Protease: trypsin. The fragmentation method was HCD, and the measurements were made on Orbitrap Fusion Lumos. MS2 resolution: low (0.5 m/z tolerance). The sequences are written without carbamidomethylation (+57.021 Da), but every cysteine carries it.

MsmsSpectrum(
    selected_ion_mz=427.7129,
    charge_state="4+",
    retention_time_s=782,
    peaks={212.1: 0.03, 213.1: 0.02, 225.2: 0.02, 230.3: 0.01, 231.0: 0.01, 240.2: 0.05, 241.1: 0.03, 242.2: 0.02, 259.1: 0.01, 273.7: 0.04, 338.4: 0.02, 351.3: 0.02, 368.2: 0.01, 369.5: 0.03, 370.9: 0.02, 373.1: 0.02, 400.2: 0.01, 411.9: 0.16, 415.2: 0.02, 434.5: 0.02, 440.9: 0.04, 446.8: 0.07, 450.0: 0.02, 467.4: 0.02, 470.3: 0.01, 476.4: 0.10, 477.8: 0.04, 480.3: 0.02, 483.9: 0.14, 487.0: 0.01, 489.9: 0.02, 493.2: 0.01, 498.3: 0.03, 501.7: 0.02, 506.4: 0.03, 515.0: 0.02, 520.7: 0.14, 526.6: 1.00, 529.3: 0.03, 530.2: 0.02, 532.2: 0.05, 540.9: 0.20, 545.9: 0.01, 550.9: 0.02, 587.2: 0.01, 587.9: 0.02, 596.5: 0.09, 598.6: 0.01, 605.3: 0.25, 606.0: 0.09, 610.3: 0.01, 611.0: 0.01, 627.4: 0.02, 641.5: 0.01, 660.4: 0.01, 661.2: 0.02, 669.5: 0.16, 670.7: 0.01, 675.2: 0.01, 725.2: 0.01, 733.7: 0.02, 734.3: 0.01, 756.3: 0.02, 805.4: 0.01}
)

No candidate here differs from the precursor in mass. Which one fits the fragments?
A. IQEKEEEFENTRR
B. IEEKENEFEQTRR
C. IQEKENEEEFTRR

IQEKEEEFENTRR, listed as A.

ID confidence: 99%
Identified fragments: [(526.6, "y12-18^3 or y12-17^3"), (605.3, "y9^2"), (540.9, "y8^2"), (669.5, "y10^2"), (411.9, "y6^2"), (476.4, "y7^2"), (596.5, "y9-18^2"), (273.7, "y4^2"), (529.3, "y4-17"), (338.4, "y5^2")]